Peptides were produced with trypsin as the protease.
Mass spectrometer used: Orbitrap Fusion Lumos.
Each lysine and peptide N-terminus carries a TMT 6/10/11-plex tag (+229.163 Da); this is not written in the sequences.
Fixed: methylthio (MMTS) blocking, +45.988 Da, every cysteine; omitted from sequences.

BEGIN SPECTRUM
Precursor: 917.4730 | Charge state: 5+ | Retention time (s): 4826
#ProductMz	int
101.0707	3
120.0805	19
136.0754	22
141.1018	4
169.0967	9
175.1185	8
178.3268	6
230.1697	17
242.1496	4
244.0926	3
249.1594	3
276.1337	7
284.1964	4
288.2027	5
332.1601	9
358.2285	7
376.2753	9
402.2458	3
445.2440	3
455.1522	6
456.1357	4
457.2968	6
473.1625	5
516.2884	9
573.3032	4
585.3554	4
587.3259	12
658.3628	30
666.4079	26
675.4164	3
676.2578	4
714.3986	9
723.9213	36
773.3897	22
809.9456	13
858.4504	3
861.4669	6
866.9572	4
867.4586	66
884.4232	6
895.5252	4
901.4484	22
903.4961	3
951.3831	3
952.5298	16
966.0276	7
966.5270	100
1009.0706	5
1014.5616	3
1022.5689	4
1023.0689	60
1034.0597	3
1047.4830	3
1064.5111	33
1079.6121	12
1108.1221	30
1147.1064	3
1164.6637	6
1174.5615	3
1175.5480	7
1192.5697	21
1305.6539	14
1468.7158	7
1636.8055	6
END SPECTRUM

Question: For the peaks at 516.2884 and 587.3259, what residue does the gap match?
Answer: The step is 71.0375; alanine (A) has residue mass 71.0371 and matches it.

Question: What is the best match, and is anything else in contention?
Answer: QVQEFLKDGDDVVIIGLFQGDGDPAYLQYQDAANNLR, 99%

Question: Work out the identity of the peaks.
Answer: y1+ 175.1185 | y2+ 288.2027 | y3+ 402.2458 | y4+ 516.2884 | y5+ 587.3259 | y6+ 658.3628 | y7+ 773.3897 | y8+ 901.4484 | y9+ 1064.5111 | y10+ 1192.5697 | y11+ 1305.6539 | y12+ 1468.7158 | y14+ 1636.8055 | b1+ 358.2285 | b2+ 457.2968 | b3+ 585.3554 | b4+ 714.3986 | b5+ 861.4669 | b7++ 666.4079 | b8++ 723.9213 | b10++ 809.9456 | b11++ 867.4586 | b13++ 966.5270 | b14++ 1023.0689 | b15++ 1079.6121 | b16++ 1108.1221 | b17++ 1164.6637 | y8-NH3+ 884.4232 | y9-NH3+ 1047.4830 | y10-H2O+ 1174.5615 | y10-NH3+ 1175.5480 | b11-H2O++ 858.4504 | b14-NH3++ 1014.5616 | internal-PA-CO 141.1018 | internal-PA 169.0967 | internal-LQ 242.1496 | internal-QD 244.0926 | internal-FQ 276.1337 | internal-IIG 284.1964 | internal-PAY 332.1601 | internal-PAYL 445.2440 | internal-PAYLQ 573.3032 | immonium Q 101.0707 | immonium F 120.0805 | immonium Y 136.0754 | whole tag 230.1697